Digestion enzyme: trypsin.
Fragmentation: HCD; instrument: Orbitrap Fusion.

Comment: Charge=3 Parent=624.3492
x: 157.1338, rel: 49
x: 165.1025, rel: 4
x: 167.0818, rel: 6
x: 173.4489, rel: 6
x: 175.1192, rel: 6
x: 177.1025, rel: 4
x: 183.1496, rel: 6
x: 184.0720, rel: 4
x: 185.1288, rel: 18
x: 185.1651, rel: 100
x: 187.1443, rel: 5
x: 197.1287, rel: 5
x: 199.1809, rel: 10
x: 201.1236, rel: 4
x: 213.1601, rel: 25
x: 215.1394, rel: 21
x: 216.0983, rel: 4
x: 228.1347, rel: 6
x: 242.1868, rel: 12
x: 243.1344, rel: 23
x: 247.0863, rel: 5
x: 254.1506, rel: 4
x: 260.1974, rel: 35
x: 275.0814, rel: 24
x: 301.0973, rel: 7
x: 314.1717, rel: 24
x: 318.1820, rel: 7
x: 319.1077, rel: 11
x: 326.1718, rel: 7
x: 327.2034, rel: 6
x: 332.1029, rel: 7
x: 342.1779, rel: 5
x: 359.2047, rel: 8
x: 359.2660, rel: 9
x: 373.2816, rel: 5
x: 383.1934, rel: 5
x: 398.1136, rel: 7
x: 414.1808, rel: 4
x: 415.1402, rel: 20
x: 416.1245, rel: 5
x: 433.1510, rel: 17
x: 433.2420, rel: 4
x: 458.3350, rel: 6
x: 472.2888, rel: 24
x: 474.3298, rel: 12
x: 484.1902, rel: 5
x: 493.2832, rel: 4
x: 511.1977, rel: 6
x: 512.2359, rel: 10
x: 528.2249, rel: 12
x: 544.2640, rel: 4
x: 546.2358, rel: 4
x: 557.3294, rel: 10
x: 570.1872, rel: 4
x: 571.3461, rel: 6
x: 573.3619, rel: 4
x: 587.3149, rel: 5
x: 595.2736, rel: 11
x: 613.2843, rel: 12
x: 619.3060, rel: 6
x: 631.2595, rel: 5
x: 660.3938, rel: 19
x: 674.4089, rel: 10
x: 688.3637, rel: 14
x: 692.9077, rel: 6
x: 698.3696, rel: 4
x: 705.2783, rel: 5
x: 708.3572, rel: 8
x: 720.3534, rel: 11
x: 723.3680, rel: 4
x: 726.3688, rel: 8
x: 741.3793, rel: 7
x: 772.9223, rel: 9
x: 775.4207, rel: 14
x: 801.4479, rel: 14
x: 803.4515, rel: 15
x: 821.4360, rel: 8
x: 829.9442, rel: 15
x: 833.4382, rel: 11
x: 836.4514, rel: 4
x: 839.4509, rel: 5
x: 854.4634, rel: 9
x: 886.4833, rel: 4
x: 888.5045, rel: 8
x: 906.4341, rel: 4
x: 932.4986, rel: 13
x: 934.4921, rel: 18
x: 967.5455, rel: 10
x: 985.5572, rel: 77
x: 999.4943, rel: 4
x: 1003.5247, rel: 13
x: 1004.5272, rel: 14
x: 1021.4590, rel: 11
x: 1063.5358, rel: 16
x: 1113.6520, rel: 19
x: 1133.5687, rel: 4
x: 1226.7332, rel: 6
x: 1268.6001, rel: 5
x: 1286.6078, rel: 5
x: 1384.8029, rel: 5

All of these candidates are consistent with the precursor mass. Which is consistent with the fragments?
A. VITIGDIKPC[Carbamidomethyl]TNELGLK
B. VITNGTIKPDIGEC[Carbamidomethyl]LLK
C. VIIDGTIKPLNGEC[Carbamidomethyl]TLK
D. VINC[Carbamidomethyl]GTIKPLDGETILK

(D)
For the b and y ions, the match counts are 4 for A, 6 for B, 4 for C and 19 for D.

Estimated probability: 99%
Peak assignments: a2 at 185.1651, y3(2+) at 187.1443, b2 at 213.1601, y2-18 at 242.1868, y2 at 260.1974, int(C[Carbamidomethyl]GT-18) at 301.0973, int(C[Carbamidomethyl]GT) at 319.1077, int(PLD) at 326.1718, b3 at 327.2034, int(NC[Carbamidomethyl]G) at 332.1029, y3 at 373.2816, int(PLDG) at 383.1934, int(NC[Carbamidomethyl]GT) at 433.1510, y4 at 474.3298, y9(2+) at 493.2832, int(PLDGE) at 512.2359, y10(2+) at 557.3294, int(PLDGET) at 613.2843, y6 at 660.3938, y13(2+) at 692.9077, y14(2+) at 772.9223, y7 at 775.4207, y15-17(2+) at 821.4360, y15(2+) at 829.9442, b8 at 886.4833, y8 at 888.5045, y9-18 at 967.5455, y9 at 985.5572, y10 at 1113.6520, y11 at 1226.7332, y13 at 1384.8029
Another precursor seems to contribute: GFIVLTGETGAGK, charge 2, m/z 625.34; its peaks: b3 at 318.1820, y5 at 433.2420, y7 at 619.3060, y8 at 720.3534, y9 at 833.4382